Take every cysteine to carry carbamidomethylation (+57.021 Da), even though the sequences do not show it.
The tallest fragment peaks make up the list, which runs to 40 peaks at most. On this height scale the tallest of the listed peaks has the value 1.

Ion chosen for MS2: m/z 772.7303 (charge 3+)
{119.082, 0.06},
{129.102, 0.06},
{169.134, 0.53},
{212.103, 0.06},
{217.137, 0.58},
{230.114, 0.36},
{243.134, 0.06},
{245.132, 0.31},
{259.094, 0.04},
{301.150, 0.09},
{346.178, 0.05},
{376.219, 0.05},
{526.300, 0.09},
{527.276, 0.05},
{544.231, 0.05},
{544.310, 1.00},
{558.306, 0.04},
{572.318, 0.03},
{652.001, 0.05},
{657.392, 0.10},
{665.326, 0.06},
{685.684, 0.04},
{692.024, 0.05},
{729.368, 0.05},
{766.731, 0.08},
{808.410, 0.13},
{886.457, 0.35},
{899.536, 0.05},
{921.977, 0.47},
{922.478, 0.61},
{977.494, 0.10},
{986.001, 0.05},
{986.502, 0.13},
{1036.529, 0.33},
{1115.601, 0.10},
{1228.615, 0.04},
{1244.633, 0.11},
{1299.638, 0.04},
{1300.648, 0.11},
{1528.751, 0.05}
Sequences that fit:
- LMTQAGVEELESENKIPATQK (almost certain, 99%)
PTMs: none
Monoisotopic mass: 2315.1679 Da
Intensity explained: 80%
Cleavages seen: 11 of 20
Protein match: Heat shock factor-binding protein 1 (HSBP1, O75506)
Position in protein: 55-75
Organism: Homo sapiens
Ion assignments: y3 = 376.219 | y5 = 544.310 | y6 = 657.392 | y8 = 899.536 | y10 = 1115.601 | y10++ = 558.306 | y11 = 1244.633 | y14++ = 808.410 | y16++ = 886.457 | y17++ = 921.977 | y18++ = 986.001 | y19++ = 1036.529 | b2 = 245.132 | b3 = 346.178 | y1-H2O = 129.102 | y5-H2O = 526.300 | y5-NH3 = 527.276 | y18-NH3++ = 977.494 | a2 = 217.137 | p-H2O+++ = 766.731 | int(TQ-H2O) = 212.103 | int(TQ) = 230.114 | int(EL) = 243.134 | int(EE) = 259.094 | int(TQA) = 301.150 | y17++ isotope = 922.478

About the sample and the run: Organism: Homo sapiens. Fragmentation: HCD.